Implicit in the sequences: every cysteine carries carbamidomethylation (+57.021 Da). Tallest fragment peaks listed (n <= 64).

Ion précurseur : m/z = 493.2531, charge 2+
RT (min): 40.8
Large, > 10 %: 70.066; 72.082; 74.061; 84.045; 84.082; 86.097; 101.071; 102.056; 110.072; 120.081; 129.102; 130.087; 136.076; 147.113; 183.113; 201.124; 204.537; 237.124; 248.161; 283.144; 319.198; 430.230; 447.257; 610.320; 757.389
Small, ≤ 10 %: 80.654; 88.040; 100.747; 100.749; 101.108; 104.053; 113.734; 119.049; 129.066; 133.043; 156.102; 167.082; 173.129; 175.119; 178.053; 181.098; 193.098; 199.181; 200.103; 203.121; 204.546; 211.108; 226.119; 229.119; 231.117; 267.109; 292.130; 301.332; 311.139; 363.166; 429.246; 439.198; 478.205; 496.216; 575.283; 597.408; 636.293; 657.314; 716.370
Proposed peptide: EVFYQATK
Estimated confidence: almost certain
Error: +0.0 ppm | Backbone bonds with an ion: 6 of 7
Marked peaks: 72.082 = imm. V, 74.061 = imm. T, 84.045 = imm. E-H2O, 84.082 = imm. K-NH3, 101.071 = imm. Q, 101.108 = imm. K, 102.056 = a1, 120.081 = imm. F, 129.102 = y1-H2O, 130.087 = y1-NH3, 136.076 = imm. Y, 147.113 = y1, 200.103 = int(QA), 201.124 = a2, 211.108 = b2-H2O, 229.119 = b2, 248.161 = y2, 283.144 = int(FY-CO), 292.130 = int(YQ), 311.139 = int(FY), 319.198 = y3, 363.166 = int(YQA), 429.246 = y4-H2O, 430.230 = y4-NH3, 439.198 = int(FYQ), 447.257 = y4, 610.320 = y5, 757.389 = y6

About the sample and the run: The peptides come from proteins digested with trypsin. The instrument was Q Exactive.